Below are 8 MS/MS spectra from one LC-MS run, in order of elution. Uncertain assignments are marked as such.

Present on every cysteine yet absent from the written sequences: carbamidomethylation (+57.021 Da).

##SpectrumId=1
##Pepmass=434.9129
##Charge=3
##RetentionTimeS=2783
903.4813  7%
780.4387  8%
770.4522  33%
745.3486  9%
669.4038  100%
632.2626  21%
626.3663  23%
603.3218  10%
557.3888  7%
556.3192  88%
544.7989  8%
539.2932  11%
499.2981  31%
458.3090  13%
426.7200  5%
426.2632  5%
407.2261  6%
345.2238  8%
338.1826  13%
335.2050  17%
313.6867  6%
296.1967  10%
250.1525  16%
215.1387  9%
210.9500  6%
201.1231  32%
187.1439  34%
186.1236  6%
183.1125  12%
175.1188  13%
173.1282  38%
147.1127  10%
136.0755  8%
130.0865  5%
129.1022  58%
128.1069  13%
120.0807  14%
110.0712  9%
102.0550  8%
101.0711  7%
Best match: TIGKN[+0.9840]NVEISVK
Reliability: doubtful
Next best: TIGKNN[+0.9840]VEISVK, doubtful; RESGSDIVIVAR via the M+1 peak, doubtful
Measured neutral mass: 1301.717 Da
Fragment matches, taking the likeliest candidate: 102.0550 -> Imm-E | 129.1022 -> y1-18 | 130.0865 -> y1-17 | 147.1127 -> y1 | 187.1439 -> a2 | 215.1387 -> b2 | 544.7989 -> y10^2+ | 770.4522 -> y7-18 | 903.4813 -> y8

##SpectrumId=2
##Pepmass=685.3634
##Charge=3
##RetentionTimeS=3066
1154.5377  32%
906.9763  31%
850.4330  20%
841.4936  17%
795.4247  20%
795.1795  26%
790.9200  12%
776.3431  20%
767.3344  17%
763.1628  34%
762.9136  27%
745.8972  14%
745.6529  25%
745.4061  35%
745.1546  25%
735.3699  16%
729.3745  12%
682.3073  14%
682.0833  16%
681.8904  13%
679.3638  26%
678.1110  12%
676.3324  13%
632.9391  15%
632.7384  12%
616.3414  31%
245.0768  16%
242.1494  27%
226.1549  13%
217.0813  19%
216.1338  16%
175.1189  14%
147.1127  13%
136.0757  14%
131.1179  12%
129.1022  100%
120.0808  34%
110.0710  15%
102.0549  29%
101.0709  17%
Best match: LQLNKVDEN[+0.9840]GTPKPSSLGR
Reliability: tentative
Next best: LQLN[+0.9840]KVDENGTPKPSSLGR, doubtful
Measured neutral mass: 2053.068 Da
Fragment matches, taking the likeliest candidate: 101.0709 -> Imm-Q | 102.0549 -> Imm-E | 175.1189 -> y1 | 242.1494 -> b2 | 616.3414 -> y6 | 679.3638 -> prec-18^3+ | 841.4936 -> y8 | 850.4330 -> y16^2+ | 906.9763 -> y17^2+

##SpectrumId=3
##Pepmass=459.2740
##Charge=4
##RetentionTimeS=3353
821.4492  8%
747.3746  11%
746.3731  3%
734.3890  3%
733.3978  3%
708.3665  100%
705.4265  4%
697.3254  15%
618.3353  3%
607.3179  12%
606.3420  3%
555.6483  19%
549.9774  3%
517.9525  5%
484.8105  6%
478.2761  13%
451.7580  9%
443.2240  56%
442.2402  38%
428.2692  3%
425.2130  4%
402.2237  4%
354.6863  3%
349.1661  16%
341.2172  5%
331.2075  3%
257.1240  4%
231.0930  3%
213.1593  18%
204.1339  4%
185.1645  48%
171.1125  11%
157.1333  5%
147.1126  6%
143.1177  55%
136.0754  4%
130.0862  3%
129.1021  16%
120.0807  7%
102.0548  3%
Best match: FSPILGYSIDKVLRPK via the M+1 peak
Reliability: tentative
Next best: none
Measured neutral mass: 1833.067 Da (M+1 peak)
Fragment matches: 120.0807 -> Imm-F | 129.1021 -> y1-18 | 130.0862 -> y1-17 | 136.0754 -> Imm-Y | 147.1126 -> y1 | 428.2692 -> y7^2+ | 484.8105 -> y8^2+

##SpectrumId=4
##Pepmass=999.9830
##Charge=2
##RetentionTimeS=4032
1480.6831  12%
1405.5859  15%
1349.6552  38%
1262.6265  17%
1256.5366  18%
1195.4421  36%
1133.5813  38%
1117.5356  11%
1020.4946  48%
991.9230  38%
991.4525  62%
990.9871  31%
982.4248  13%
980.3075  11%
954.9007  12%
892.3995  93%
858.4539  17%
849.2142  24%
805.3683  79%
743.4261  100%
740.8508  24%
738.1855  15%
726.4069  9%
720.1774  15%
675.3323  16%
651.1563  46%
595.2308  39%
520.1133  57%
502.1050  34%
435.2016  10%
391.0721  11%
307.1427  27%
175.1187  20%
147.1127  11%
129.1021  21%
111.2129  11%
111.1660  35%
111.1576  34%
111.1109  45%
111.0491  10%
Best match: SSNSFQTLFEN[+0.9840]QNGRIR
Reliability: tentative
Next best: none
Measured neutral mass: 1997.951 Da
Fragment matches: 175.1187 -> y1 | 726.4069 -> y6-17 | 743.4261 -> y6 | 858.4539 -> y7 | 990.9871 -> prec-18^2+ | 991.4525 -> prec-17^2+ | 1117.5356 -> y9-17 | 1256.5366 -> b11

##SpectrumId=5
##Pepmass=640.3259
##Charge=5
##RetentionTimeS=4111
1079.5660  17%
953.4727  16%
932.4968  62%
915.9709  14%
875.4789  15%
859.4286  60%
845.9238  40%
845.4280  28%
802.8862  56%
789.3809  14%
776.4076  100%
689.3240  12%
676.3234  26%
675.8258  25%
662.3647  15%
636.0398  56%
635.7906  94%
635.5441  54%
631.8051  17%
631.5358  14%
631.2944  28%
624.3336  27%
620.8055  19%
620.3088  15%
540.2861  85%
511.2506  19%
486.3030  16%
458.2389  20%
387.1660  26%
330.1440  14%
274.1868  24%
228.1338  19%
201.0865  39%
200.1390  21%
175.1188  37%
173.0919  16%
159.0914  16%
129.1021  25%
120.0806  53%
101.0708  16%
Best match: LNALEPDHRVESEGGLIQTWNSQHPELK
Reliability: tentative
Next best: none
Measured neutral mass: 3196.593 Da
Fragment matches: 101.0708 -> Imm-Q | 129.1021 -> y1-18 | 159.0914 -> Imm-W | 200.1390 -> a2 | 228.1338 -> b2 | 620.3088 -> y10^2+ | 620.8055 -> y10^2+ isotope | 675.8258 -> y11-17^2+ | 676.3234 -> y11-17^2+ isotope | 802.8862 -> b15^2+ | 845.9238 -> y15-17^2+ | 859.4286 -> b16^2+ | 915.9709 -> b17^2+ | 953.4727 -> y17-18^2+

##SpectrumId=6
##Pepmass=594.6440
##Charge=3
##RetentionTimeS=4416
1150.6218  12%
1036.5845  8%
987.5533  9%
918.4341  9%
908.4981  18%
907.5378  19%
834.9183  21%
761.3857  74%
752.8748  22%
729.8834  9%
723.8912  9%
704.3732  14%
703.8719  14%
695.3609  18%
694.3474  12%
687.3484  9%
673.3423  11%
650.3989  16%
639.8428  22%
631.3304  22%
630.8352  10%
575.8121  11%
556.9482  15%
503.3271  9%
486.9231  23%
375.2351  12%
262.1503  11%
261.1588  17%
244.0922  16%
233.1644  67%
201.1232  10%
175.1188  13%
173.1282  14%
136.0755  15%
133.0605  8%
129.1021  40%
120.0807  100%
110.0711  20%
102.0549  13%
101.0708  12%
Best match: LFN[+0.9840]QQNEGSIFKISR
Reliability: fairly confident
Next best: LFNQ[+0.9840]QNEGSIFKISR, doubtful
Mods: deamidation on N3
Error: -0.4 ppm
Intensity explained: 76%
Bonds covered: 12 of 14
Measured neutral mass: 1780.910 Da
Fragment matches, taking the likeliest candidate: 101.0708 -> Imm-Q | 102.0549 -> Imm-E | 120.0807 -> Imm-F | 173.1282 -> internal-SI-28 | 175.1188 -> y1 | 201.1232 -> internal-SI | 233.1644 -> a2 | 244.0922 -> internal-N[+0.9840]Q | 261.1588 -> b2 | 262.1503 -> y2 | 375.2351 -> y3 | 503.3271 -> y4 | 556.9482 -> y14^3+ | 575.8121 -> y10^2+ | 630.8352 -> y11-18^2+ | 631.3304 -> y11-17^2+ | 639.8428 -> y11^2+ | 650.3989 -> y5 | 695.3609 -> y12-17^2+ | 703.8719 -> y12^2+ | 704.3732 -> y12^2+ isotope | 752.8748 -> y13-17^2+ | 761.3857 -> y13^2+ | 834.9183 -> y14^2+ | 907.5378 -> y8 | 1036.5845 -> y9 | 1150.6218 -> y10

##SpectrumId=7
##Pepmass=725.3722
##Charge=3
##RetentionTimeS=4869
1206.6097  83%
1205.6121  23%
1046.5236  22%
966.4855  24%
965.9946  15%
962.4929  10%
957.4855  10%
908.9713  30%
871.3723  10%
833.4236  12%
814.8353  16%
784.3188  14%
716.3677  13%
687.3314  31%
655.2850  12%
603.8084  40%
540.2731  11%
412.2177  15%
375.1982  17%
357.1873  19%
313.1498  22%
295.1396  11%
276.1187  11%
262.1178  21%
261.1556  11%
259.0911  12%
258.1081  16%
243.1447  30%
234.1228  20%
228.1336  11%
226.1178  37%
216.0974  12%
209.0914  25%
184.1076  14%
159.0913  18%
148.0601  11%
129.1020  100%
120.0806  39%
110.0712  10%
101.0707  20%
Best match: NFLAGSKDNVISQIPSQVQE
Reliability: fairly confident
Next best: none
Mods: none
Error: -3.1 ppm
Intensity explained: 35%
Bonds covered: 6 of 19
Measured neutral mass: 2173.095 Da
Fragment matches: 101.0707 -> Imm-Q | 120.0806 -> Imm-F | 148.0601 -> y1 | 216.0974 -> internal-AGS | 234.1228 -> a2 | 258.1081 -> y2-18 | 259.0911 -> y2-17 | 262.1178 -> b2 | 276.1187 -> y2 | 295.1396 -> internal-PSQ-18 | 313.1498 -> internal-PSQ | 357.1873 -> b3-18 | 375.1982 -> b3 | 412.2177 -> internal-PSQV | 540.2731 -> internal-PSQVQ | 687.3314 -> y6 | 1046.5236 -> b10

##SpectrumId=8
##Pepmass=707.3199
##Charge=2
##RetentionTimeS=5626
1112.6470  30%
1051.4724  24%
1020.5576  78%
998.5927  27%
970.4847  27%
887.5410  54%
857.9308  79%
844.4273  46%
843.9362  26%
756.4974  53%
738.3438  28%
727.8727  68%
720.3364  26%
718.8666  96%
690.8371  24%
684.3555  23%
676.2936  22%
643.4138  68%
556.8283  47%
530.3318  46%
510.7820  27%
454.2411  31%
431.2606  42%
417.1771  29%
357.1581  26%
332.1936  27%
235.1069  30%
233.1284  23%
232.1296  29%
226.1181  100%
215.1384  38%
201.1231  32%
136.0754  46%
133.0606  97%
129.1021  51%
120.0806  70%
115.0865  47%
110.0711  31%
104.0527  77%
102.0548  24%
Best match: ELAFNYPSEMVN
Reliability: leaning
Next best: none
Measured neutral mass: 1412.625 Da
Fragment matches: 102.0548 -> a1 | 104.0527 -> Imm-M | 120.0806 -> Imm-F | 133.0606 -> y1 | 136.0754 -> Imm-Y | 215.1384 -> a2 | 232.1296 -> y2 | 332.1936 -> internal-LAF | 676.2936 -> y6 | 720.3364 -> b6-18 | 738.3438 -> b6 | 1051.4724 -> b9

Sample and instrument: Sample details: material: tempeh; extract: SDS lysate, S-Trap tryptic peptides. Peptides were generated by digestion with trypsin. Note that the data were acquired on Orbitrap Exploris 480 with HCD fragmentation.